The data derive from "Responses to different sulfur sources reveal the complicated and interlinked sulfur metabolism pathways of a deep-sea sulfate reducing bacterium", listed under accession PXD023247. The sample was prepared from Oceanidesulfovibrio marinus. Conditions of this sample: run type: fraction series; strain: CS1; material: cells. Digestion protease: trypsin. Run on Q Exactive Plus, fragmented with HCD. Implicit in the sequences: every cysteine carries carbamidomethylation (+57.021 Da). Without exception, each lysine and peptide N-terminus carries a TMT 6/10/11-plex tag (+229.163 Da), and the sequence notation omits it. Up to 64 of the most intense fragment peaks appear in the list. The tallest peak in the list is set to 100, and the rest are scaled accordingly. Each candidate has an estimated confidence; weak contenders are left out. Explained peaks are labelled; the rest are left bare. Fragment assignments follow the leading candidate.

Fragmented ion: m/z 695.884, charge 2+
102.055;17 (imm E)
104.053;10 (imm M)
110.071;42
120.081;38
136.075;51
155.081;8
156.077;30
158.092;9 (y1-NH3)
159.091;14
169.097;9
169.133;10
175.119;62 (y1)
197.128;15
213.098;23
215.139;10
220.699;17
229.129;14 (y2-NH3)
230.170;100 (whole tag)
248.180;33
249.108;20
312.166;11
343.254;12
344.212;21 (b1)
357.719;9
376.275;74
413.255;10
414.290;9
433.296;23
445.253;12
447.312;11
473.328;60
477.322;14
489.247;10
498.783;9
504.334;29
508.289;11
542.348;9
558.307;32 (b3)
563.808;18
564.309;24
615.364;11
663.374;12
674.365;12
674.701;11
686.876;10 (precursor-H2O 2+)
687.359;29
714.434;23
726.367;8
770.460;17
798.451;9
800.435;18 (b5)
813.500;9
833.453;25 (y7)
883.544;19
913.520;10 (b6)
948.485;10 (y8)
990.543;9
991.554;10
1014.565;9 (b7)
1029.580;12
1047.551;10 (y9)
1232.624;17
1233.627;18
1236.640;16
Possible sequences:
1. NVDEILTMAR, probability 99%
Chemical formula: C56[13C]4H104N15[15N]O19S
Matched intensity: 28%
Cleavages seen: 7 of 9
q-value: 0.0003
Protein: GTPase Der (der, A0ABX6NJX6)
Organism: Oceanidesulfovibrio marinus
Precursor neutral mass: 1389.753 Da
Residues whose order the peaks leave open: E4-I5, M8-A9